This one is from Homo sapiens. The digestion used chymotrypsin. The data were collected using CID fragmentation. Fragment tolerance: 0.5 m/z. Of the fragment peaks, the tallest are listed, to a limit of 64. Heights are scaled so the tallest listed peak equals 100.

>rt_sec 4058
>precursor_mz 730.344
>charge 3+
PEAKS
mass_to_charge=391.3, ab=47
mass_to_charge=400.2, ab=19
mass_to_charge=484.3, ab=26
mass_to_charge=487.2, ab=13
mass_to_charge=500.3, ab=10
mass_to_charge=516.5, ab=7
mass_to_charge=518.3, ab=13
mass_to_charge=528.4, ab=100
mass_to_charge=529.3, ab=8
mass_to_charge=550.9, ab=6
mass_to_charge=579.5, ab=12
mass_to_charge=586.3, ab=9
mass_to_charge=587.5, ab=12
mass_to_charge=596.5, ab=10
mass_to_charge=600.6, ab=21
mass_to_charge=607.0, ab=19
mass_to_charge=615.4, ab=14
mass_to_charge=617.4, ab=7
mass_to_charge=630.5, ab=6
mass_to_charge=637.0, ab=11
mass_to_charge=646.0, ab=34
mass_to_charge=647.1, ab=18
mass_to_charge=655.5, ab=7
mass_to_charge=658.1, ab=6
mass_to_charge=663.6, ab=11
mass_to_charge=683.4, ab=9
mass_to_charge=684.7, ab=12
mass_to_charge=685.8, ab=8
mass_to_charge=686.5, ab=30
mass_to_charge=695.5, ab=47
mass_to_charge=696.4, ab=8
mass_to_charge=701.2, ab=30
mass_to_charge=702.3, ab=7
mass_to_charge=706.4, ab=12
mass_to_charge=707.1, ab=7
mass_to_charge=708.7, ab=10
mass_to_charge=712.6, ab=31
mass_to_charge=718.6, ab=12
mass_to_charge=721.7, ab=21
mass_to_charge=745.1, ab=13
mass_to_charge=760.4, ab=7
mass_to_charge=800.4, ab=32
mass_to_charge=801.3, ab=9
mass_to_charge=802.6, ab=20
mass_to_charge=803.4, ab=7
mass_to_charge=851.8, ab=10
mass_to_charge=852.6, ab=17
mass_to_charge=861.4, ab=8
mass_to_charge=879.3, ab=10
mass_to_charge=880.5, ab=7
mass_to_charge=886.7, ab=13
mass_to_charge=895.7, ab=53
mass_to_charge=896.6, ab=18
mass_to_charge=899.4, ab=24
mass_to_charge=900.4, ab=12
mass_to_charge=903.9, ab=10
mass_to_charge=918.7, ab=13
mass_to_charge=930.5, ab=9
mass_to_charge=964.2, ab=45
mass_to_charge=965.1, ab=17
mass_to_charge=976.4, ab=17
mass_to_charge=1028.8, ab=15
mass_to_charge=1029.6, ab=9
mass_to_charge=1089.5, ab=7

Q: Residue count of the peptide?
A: Length: 19 residues.

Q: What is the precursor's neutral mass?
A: Neutral mass: 2188.010 Da; formula: (m/z − 1.00728) × 3.

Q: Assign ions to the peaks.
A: {"y3 +HED": 400.2, "y4 +S": 487.2, "y5 +V": 586.3, "y6 +D": 701.2, "y7 +V": 800.4, "y8 +V": 899.4, "y11^2+ +TC(cam)V": 630.5, "b8": 930.5, "b9^2+ +T": 516.5, "b10^2+ +C(cam)": 596.5, "b11^2+ +V": 646.0, "b12^2+ +V": 695.5, "b13^2+ +V": 745.1, "b14^2+ +D": 802.6, "b15^2+ +V": 851.8, "b16^2+ +S": 895.7, "b17^2+ +H": 964.2, "b18^2+ +E": 1028.8, "b10-H2O^2+ or b5-H2O": 587.5, "b12-H2O^2+ or b18^3+": 686.5, "y7 isotope": 801.3, "y8 isotope": 900.4}

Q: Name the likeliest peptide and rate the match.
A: M(ox)ISRTPEVTC(cam)VVVDVSHED - firm, 98%